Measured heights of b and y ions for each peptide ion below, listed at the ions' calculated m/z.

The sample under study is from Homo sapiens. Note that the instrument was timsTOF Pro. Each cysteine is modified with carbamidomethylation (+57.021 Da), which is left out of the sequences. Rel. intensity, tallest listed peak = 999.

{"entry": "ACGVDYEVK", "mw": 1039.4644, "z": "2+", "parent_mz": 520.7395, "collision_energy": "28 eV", "ms2": [[232.075, 208, "b2+"], [246.181, 305, "y2+"], [289.096, 65, "b3+"], [375.224, 422, "y3+"], [503.192, 208, "b5+"], [538.287, 811, "y4+"], [653.314, 279, "y5+"], [666.255, 370, "b6+"], [752.383, 71, "y6+"], [795.298, 357, "b7+"], [809.404, 999, "y7+"], [969.435, 253, "y8+"]]}

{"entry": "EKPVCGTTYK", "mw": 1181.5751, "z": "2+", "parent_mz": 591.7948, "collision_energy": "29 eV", "ms2": [[355.198, 302, "b3+"], [454.266, 186, "b4+"], [569.293, 503, "y5+"], [729.324, 349, "y6+"], [828.392, 271, "y7+"], [873.413, 232, "b8+"], [925.445, 999, "y8+"]]}

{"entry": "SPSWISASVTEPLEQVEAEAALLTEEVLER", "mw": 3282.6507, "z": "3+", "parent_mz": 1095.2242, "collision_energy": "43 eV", "ms2": [[304.162, 999, "y2+"], [458.203, 456, "b4+"], [516.314, 565, "y4+"], [658.320, 195, "b6+"], [1101.615, 261, "y9+"], [1134.584, 195, "y20++"]]}

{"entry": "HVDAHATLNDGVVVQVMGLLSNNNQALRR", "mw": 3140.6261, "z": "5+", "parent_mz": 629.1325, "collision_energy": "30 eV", "ms2": [[352.162, 96, "b3+"], [480.238, 291, "b9++"], [536.784, 378, "y9++"], [537.752, 124, "b10++"], [560.258, 115, "b5+"], [566.263, 999, "b11++"], [593.326, 196, "y10++"], [615.797, 315, "b12++"], [631.295, 91, "b6+"], [665.331, 378, "b13++"], [678.379, 488, "y12++"], [714.865, 110, "b14++"], [743.899, 244, "y13++"], [778.894, 354, "b15++"], [793.433, 315, "y14++"], [828.429, 191, "b16++"], [857.462, 249, "y15++"], [906.997, 287, "y16++"], [956.531, 143, "y17++"], [1131.518, 153, "b11+"], [1230.586, 48, "b12+"], [1329.655, 91, "b13+"], [1428.723, 53, "b14+"]]}

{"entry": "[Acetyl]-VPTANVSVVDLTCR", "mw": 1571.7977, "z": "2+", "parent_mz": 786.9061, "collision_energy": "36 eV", "ms2": [[436.197, 597, "y3+"], [549.281, 373, "y4+"], [664.308, 298, "y5+"], [763.377, 999, "y6+"], [949.477, 537, "y8+"], [1024.531, 626, "b10+"], [1048.546, 567, "y9+"], [1162.589, 581, "y10+"], [1233.626, 134, "y11+"], [1398.693, 581, "b13+"]]}

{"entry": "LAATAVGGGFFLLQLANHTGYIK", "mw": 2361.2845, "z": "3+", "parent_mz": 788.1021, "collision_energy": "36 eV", "ms2": [[256.166, 173, "b3+"], [357.213, 426, "b4+"], [718.388, 280, "y6+"], [832.431, 546, "y7+"], [861.472, 999, "y15++"], [889.983, 120, "y16++"], [903.468, 586, "y8+"], [918.494, 626, "y17++"], [968.028, 440, "y18++"], [1089.589, 480, "y21++"], [1144.611, 253, "y10+"], [1257.695, 866, "y11+"], [1517.848, 639, "y13+"]]}

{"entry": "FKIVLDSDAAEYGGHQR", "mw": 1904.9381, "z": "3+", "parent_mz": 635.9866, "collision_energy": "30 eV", "ms2": [[276.171, 311, "b2+"], [359.175, 999, "y6++"], [389.255, 435, "b3+"], [423.696, 297, "y7++"], [440.236, 420, "y3+"], [459.750, 371, "b8++"], [488.323, 317, "b4+"], [494.733, 228, "y9++"], [495.269, 495, "b9++"], [497.258, 252, "y4+"], [552.247, 500, "y10++"], [554.279, 480, "y5+"], [595.763, 430, "y11++"], [601.407, 124, "b5+"], [653.276, 247, "y12++"], [709.818, 267, "y13++"], [717.343, 356, "y6+"], [759.353, 114, "y14++"], [815.895, 297, "y15++"], [846.385, 193, "y7+"], [879.942, 109, "y16++"], [917.422, 490, "y8+"], [918.493, 45, "b8+"], [988.460, 193, "y9+"], [989.530, 153, "b9+"], [1060.567, 99, "b10+"], [1103.486, 119, "y10+"], [1189.610, 129, "b11+"], [1190.518, 54, "y11+"], [1305.545, 94, "y12+"], [1418.630, 208, "y13+"]]}

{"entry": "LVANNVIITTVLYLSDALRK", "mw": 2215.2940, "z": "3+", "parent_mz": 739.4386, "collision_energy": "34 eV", "ms2": [[213.160, 262, "b2+"], [284.197, 555, "b3+"], [398.240, 656, "b4+"], [401.743, 999, "y7++"], [483.274, 686, "y8++"], [487.335, 494, "y4+"], [512.283, 252, "b5+"], [539.816, 343, "y9++"], [602.362, 383, "y5+"], [611.351, 91, "b6+"], [689.394, 353, "y6+"], [690.398, 575, "y12++"], [746.940, 494, "y13++"], [802.478, 242, "y7+"], [803.482, 272, "y14++"], [910.038, 353, "y16++"], [965.541, 737, "y8+"], [967.060, 434, "y17++"], [1002.578, 818, "y18++"], [1052.112, 878, "y19++"], [1078.625, 303, "y9+"], [1138.683, 434, "b11+"], [1177.694, 101, "y10+"], [1278.742, 182, "y11+"], [1379.789, 444, "y12+"]]}

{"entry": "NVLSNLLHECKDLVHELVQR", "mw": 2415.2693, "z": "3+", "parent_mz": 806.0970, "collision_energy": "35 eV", "ms2": [[303.178, 999, "y2+"], [327.203, 149, "b3+"], [391.219, 939, "y6++"], [402.246, 268, "y3+"], [440.754, 879, "y7++"], [497.296, 611, "y8++"], [554.809, 910, "y9++"], [641.362, 731, "b6+"], [644.373, 731, "y5+"], [654.840, 537, "b11++"], [712.354, 686, "b12++"], [781.432, 760, "y6+"], [818.430, 373, "b14++"], [831.923, 328, "y13++"], [880.500, 865, "y7+"], [888.465, 343, "y14++"], [891.505, 134, "b8+"], [945.007, 283, "y15++"], [993.584, 298, "y8+"], [1002.028, 343, "y16++"], [1045.544, 641, "y17++"], [1057.557, 567, "b18++"], [1102.086, 492, "y18++"], [1108.611, 164, "y9+"], [1151.620, 313, "y19++"], [1180.578, 522, "b10+"], [1396.737, 626, "y11+"]]}

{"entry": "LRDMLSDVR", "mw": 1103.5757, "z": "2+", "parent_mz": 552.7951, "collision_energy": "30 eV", "ms2": [[274.187, 999, "y2+"], [385.219, 171, "b3+"], [476.246, 162, "y4+"], [516.260, 300, "b4+"], [720.371, 325, "y6+"], [831.403, 950, "b7+"], [835.398, 390, "y7+"], [930.471, 398, "b8+"]]}

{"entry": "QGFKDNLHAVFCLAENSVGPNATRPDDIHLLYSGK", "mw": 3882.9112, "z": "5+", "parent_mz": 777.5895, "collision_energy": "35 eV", "ms2": [[567.314, 999, "y5+"], [680.398, 853, "y6+"], [709.338, 479, "b12++"], [757.902, 531, "y13++"], [801.398, 833, "b14++"], [930.541, 354, "y8+"], [977.013, 759, "y18++"], [1045.568, 406, "y9+"], [1077.551, 572, "y20++"], [1257.647, 468, "y11+"], [1601.789, 125, "b14+"]]}

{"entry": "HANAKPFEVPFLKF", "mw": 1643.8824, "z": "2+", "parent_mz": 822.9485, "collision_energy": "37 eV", "ms2": [[294.181, 859, "y2+"], [407.265, 689, "y3+"], [522.278, 999, "b5+"], [554.334, 492, "y4+"], [651.386, 760, "y5+"], [766.399, 492, "b7+"], [895.442, 450, "b8+"], [994.510, 324, "b9+"], [1026.566, 281, "y8+"], [1123.619, 591, "y9+"], [1238.632, 436, "b11+"], [1251.714, 253, "y10+"], [1351.716, 127, "b12+"]]}

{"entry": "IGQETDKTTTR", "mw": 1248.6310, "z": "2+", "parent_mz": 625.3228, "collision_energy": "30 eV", "ms2": [[377.214, 209, "y3+"], [478.262, 999, "y4+"], [606.357, 604, "y5+"], [644.289, 929, "b6+"], [721.384, 604, "y6+"], [772.384, 256, "b7+"], [822.432, 534, "y7+"], [951.474, 813, "y8+"], [1079.533, 209, "y9+"], [1136.554, 674, "y10+"]]}